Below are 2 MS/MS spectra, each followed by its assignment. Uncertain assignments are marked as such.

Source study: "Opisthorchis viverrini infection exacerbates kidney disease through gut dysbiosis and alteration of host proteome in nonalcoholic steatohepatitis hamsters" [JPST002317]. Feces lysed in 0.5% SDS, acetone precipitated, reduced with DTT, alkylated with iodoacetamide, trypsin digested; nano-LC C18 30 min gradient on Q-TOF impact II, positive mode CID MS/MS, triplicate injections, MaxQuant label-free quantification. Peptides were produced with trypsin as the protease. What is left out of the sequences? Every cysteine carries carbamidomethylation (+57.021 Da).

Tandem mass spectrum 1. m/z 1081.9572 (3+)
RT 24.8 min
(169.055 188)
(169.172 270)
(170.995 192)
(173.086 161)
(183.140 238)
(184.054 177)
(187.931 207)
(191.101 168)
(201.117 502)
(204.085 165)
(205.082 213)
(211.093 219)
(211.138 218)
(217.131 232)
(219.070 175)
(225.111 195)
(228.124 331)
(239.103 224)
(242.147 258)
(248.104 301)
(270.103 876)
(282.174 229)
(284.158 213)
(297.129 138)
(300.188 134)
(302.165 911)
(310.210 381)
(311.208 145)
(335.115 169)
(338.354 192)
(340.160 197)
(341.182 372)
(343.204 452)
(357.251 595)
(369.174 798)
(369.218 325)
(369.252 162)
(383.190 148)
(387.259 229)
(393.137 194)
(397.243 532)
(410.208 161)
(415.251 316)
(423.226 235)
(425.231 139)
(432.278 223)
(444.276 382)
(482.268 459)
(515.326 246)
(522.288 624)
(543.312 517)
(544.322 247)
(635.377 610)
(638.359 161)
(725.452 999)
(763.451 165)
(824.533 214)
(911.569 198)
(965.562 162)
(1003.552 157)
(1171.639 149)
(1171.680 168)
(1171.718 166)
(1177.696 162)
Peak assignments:
mz,ion
357.251,y3+ +PLK
444.276,y4+ +S
515.326,y5+ +A
725.452,y7+ +PL
824.533,y8+ +V
911.569,y9+ +S
302.165,b3+ +SLT
415.251,b4+ +L
543.312,b5+ +Q
1177.696,b11+
284.158,b3-H2O+
397.243,b4-H2O+
387.259,a4+
310.210,internal PIV
369.174,internal PGDV
383.190,internal IPGD
423.226,internal PDPI
635.377,internal PDPIVI
Possible peptides:
- SLTLQPDPIVIPGDVIVSVEGTTSVPLASPLK at M+1 (good)
Theoretical neutral mass: 3241.8061 Da

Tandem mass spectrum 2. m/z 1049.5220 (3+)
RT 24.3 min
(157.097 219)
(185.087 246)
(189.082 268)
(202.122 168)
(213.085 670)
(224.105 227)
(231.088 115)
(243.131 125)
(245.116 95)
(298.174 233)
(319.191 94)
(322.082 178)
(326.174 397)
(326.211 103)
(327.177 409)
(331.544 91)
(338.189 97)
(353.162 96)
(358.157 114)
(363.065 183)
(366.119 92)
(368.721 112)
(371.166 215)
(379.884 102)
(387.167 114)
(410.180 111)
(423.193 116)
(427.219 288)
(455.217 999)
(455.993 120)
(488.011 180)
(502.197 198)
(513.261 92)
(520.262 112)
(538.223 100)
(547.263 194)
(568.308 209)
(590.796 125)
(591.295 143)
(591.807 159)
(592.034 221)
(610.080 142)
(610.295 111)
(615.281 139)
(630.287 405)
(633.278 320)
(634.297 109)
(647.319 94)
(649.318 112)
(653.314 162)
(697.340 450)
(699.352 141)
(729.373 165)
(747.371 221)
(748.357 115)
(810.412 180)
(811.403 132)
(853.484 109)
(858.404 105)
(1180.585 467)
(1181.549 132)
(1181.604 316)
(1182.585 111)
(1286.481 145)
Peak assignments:
mz,ion
338.189,y2+ +YR
610.295,y5+ +TGN
697.340,y6+ +S
810.412,y7+ +L
1180.585,y10+ +PSW
590.796,y10++
538.223,b5+
748.357,b7+ +LP
633.278,b6-H2O+
591.295,y10++ 13C
Possible peptides:
- EGTYSLPTSNFTVPDLELPSWLSTGNYR at M+2 (tentative)
- EGTYSLPTSN[Deamidated]FTVPDLELPSWLSTGNYR at M+1 (speculative)